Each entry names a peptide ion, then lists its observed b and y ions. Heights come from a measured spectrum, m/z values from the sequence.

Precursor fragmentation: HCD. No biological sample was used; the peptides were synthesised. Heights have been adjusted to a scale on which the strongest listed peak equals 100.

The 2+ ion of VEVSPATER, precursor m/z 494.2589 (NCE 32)
175.119 27 y1
229.118 82 b2
287.153 18 y5(2+)
328.187 7 b3
330.669 3 y6(2+)
415.219 3 b4
476.246 7 y4
573.299 60 y5
660.331 76 y6
759.400 100 y7
888.442 23 y8

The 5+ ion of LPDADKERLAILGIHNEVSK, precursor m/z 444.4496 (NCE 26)
147.113 33 y1
234.145 17 y2
357.182 67 y6(2+)
397.208 33 b4
442.235 50 y8(2+)
498.777 67 y9(2+)
555.301 50 b10(2+)
569.669 33 y15(3+)
576.299 33 y5
611.843 33 b11(2+)
631.690 83 y17(3+)
670.032 100 y18(3+)
696.896 33 b13(2+)
713.358 17 y6

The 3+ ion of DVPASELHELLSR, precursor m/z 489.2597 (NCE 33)
175.119 13 y1
215.103 21 b2
262.151 12 y2
312.155 2 b3
375.235 24 y3
377.714 40 y6(2+)
383.193 7 b4
434.256 26 y7(2+)
488.319 42 y4
498.777 7 y8(2+)
542.293 76 y9(2+)
577.812 100 y10(2+)
617.362 74 y5
626.338 80 y11(2+)
754.421 56 y6
867.505 19 y7
996.547 8 y8
1083.579 19 y9
1154.616 8 y10

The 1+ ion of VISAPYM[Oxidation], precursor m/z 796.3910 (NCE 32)
166.053 14 y1
213.160 7 b2
300.192 5 b3
329.117 26 y2
426.169 100 y3
497.206 12 y4

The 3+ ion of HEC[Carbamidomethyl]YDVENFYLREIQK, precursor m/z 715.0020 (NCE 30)
147.113 95 y1
267.109 100 b2
590.203 17 b4
605.833 30 y9(2+)
673.399 12 y5
705.230 86 b5
786.483 51 y6
804.298 65 b6
878.375 59 b13(2+)
933.341 45 b7
934.917 15 b14(2+)
938.949 43 y14(2+)
949.547 68 y7
998.947 43 b15(2+)
1003.470 34 y15(2+)
1047.384 44 b8
1096.615 19 y8
1210.658 18 y9
1339.700 17 y10

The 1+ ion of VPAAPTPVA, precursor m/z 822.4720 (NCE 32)
189.123 3 y2
197.128 32 b2
268.166 19 b3
286.176 100 y3
339.203 31 b4
387.224 10 y4
436.255 8 b5
484.277 42 y5
537.303 34 b6
555.314 11 y6
634.356 4 b7
723.404 14 y8
733.424 6 b8

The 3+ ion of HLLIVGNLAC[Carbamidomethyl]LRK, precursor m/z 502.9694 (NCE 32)
147.113 5 y1
251.150 44 b2
288.668 7 y4(2+)
288.697 3 b5(2+)
303.214 5 y2
317.208 5 b6(2+)
324.187 14 y5(2+)
364.234 23 b3
374.229 2 b7(2+)
380.729 7 y6(2+)
416.298 10 y3
430.771 6 b8(2+)
437.750 2 y7(2+)
466.261 12 y8(2+)
477.318 52 b4
515.795 17 y9(2+)
572.337 9 y10(2+)
628.879 18 y11(2+)
633.408 24 b6
647.366 100 y5
685.421 6 y12(2+)
747.451 54 b7
760.450 20 y6
860.535 5 b8
874.493 8 y7
931.514 34 y8
1030.583 21 y9
1143.667 3 y10

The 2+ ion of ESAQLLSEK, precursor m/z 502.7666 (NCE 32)
147.113 49 y1
217.082 12 b2
276.155 15 y2
359.211 2 y6(2+)
363.187 100 y3
394.729 2 y7(2+)
416.178 2 b4
476.271 73 y4
529.262 2 b5
589.356 72 y5
717.414 20 y6
788.451 25 y7
875.483 8 y8